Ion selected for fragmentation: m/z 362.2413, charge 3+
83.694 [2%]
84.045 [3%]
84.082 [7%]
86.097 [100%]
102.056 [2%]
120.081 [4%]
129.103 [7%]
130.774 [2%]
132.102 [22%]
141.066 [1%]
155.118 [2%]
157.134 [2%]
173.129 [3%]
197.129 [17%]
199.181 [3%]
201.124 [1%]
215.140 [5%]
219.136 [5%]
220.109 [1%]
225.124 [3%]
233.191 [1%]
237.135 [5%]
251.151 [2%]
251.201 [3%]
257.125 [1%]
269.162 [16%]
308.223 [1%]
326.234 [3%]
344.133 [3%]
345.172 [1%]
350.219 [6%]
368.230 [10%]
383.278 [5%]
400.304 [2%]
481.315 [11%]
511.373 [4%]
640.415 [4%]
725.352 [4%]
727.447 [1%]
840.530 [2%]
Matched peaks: 132.102 -> y1, 383.278 -> b3, 511.373 -> b4, 640.415 -> b5, 727.447 -> b6, 840.530 -> b7, 173.129 -> int(SL-CO), 201.124 -> int(SL), 84.045 -> E-H2O immonium, 84.082 -> K-NH3 immonium, 86.097 -> L/I immonium, 102.056 -> E immonium
Best hit: RLLKESLLL
P(correct): 0.55
Other candidates: TLLRGVSIII (prob. 0.45)
Different peptides fit this precursor.

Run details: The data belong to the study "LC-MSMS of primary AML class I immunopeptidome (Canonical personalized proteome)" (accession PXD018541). The sample derives from Homo sapiens. Conditions of this sample: material: leukemic blasts; clinical group: acute myeloid leukemia; extract: MHC class I peptides. Protease treatment was omitted before the peptides were measured. Instrument: Q Exactive HF.